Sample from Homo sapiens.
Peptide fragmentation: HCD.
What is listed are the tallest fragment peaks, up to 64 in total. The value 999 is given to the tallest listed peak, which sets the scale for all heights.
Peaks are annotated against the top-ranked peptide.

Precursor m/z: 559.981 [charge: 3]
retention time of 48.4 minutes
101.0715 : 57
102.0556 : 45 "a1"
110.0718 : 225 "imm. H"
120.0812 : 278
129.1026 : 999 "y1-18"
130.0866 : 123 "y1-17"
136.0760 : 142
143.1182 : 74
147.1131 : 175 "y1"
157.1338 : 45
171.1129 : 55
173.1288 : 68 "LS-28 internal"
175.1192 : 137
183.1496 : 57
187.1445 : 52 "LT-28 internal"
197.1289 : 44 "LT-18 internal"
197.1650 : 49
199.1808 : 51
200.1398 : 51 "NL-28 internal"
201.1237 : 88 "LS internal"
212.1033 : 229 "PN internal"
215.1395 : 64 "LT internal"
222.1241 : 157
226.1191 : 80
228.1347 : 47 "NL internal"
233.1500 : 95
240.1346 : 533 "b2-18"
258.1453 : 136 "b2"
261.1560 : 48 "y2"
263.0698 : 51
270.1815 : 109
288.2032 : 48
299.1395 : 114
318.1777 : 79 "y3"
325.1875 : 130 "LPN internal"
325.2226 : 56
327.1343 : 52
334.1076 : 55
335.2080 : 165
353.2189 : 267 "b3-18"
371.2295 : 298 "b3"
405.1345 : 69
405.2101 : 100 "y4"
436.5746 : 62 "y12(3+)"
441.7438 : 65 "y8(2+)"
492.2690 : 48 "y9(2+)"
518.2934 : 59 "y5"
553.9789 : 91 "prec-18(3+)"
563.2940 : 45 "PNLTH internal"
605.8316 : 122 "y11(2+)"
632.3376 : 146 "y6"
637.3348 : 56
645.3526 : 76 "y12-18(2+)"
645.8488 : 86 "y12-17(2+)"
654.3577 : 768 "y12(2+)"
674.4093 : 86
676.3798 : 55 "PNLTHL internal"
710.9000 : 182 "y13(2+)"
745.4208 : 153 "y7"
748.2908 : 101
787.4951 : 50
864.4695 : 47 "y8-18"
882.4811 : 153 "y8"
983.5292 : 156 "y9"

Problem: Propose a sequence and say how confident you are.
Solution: EKLPNLTHLNLSGNK
ID confidence: 99%